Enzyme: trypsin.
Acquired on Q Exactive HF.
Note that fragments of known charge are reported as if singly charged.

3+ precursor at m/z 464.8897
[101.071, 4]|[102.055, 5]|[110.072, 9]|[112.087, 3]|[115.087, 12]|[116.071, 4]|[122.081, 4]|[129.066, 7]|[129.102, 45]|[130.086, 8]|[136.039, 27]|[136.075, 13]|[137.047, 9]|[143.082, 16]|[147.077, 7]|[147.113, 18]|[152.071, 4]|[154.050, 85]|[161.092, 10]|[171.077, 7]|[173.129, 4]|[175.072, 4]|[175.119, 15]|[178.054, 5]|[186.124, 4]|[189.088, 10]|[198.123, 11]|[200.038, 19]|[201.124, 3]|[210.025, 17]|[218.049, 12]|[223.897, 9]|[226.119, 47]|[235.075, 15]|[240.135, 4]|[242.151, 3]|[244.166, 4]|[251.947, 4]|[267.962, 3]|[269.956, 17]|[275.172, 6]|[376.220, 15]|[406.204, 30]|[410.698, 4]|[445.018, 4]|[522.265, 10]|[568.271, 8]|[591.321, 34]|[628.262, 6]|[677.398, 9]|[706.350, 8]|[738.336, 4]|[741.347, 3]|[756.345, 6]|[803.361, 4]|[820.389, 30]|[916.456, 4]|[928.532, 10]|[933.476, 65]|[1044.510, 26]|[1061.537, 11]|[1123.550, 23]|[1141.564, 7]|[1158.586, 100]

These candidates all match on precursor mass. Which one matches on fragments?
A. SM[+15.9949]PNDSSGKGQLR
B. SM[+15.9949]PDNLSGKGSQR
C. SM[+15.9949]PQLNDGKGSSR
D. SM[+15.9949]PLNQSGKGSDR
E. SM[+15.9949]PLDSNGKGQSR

It is C, SM[+15.9949]PQLNDGKGSSR. Compare the matched b and y ions: 4 for A, 4 for B, 10 for C, 5 for D and 4 for E.

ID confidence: 99%
Labelled peaks:
- y1, 175.12
- y4, 406.20
- y6, 591.32
- y7, 706.35
- y8, 820.39
- y8++, 410.70
- y9, 933.48
- y10, 1061.54
- y11, 1158.59
- b2, 235.08
- y8-NH3, 803.36
- y9-NH3, 916.46
- y10-NH3, 1044.51
- y10-H2O++, 522.27
- y11-NH3, 1141.56
- b2-CH4SO, 171.08
- PQLND internal, 568.27
- imm Q, 101.07
- imm R-NH3, 112.09